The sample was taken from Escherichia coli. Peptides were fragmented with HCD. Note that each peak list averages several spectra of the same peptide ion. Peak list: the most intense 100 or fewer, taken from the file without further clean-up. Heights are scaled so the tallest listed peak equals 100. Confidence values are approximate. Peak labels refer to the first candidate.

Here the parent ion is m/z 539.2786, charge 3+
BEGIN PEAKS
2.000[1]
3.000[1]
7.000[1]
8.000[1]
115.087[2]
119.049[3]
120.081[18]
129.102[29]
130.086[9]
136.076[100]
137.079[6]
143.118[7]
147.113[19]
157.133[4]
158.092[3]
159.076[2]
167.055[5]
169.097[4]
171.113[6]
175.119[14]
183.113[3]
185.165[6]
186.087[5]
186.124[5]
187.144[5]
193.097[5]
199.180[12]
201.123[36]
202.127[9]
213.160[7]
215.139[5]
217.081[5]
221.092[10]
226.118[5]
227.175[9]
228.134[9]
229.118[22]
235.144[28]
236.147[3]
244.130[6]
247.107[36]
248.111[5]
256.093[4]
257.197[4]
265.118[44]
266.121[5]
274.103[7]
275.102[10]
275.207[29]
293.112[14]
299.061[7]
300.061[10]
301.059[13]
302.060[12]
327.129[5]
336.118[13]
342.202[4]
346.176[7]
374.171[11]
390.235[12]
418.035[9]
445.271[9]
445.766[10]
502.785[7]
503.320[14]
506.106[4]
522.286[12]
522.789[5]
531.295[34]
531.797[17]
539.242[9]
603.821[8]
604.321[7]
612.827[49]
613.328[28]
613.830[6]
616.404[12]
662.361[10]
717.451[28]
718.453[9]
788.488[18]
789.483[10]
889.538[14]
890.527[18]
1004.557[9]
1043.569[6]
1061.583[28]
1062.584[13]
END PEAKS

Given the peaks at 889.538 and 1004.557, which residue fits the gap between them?
The gap equals 115.019 and corresponds to aspartate (D), which has a residue mass of 115.027.

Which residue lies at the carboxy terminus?
It is lysine (K).

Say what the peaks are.
129.102 y1-H2O; 130.086 y1-NH3; 136.076 Y immonium; 137.079 Y immonium isotope; 147.113 y1; 187.144 internal TL-CO; 193.097 internal YG-CO; 199.180 internal LL-CO; 201.123 internal LD-CO; 202.127 internal LD-CO isotope; 215.139 internal TL; 217.081 internal DT; 221.092 internal YG; 227.175 internal LL; 229.118 internal LD; 244.130 internal DK; 256.093 internal GDT-H2O; 257.197 y2-H2O; 265.118 a2; 266.121 a2 isotope; 274.103 internal GDT; 275.102 b2-H2O; 275.207 y2; 293.112 b2; 336.118 internal YGD; 342.202 internal LLD; 374.171 b3-H2O; 390.235 y3; 445.271 y8++; 502.785 y9++; 503.320 y4; 522.286 y10-H2O++; 522.789 y10-H2O++ isotope; 531.295 y10++; 531.797 y10++ isotope; 603.821 y11-H2O++; 604.321 y11-H2O++ isotope; 612.827 y11++; 613.328 y11++ isotope; 613.830 y11++ 2nd isotope; 616.404 y5; 662.361 y12++; 717.451 y6; 718.453 y6 isotope; 788.488 y7; 789.483 y7 isotope; 889.538 y8; 1004.557 y9; 1043.569 y10-H2O; 1061.583 y10; 1062.584 y10 isotope

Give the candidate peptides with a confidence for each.
EYVYGDTATLLDKK 0.99